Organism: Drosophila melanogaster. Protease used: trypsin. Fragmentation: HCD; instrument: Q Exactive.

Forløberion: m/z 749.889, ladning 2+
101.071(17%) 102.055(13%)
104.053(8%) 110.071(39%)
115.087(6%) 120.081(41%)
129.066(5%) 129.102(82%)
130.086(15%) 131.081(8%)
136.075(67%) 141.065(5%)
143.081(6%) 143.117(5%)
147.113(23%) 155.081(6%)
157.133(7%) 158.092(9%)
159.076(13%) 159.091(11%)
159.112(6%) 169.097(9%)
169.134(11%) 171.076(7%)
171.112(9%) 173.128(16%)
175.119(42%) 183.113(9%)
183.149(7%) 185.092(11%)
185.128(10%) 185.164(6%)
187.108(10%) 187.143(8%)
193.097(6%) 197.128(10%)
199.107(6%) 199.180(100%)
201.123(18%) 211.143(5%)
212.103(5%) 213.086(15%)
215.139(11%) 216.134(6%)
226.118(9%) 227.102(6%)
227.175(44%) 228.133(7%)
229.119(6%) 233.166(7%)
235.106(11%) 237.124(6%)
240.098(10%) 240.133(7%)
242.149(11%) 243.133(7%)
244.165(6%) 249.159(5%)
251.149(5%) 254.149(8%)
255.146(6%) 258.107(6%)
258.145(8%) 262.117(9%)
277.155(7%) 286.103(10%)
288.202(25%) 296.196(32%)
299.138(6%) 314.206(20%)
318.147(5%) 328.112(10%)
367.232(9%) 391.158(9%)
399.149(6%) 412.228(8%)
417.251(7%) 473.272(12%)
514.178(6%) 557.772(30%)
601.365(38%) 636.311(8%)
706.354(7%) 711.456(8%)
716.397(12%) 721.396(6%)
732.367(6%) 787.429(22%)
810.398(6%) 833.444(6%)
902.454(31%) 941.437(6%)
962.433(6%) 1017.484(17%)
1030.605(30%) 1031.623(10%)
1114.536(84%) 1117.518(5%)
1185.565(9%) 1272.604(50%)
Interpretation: IISAPDDADAIEIR, firm
Modifications: none | Theoretical neutral mass: 1497.7675 Da | Bond coverage: 10 of 13 | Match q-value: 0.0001 | Residues whose order the peaks leave open: A10-E12
Marked peaks: 102.055 (Imm-E), 158.092 (y1-NH3), 175.119 (y1), 199.180 (a2), 227.175 (b2), 258.107 (internal ADA), 288.202 (y2), 296.196 (b3-H2O), 314.206 (b3), 328.112 (internal PDD), 367.232 (b4-H2O), 399.149 (internal APDD), 514.178 (internal PDDAD), 557.772 (y10 2+), 601.365 (y5), 716.397 (y6), 787.429 (y7), 902.454 (y8), 1017.484 (y9), 1114.536 (y10), 1185.565 (y11), 1272.604 (y12)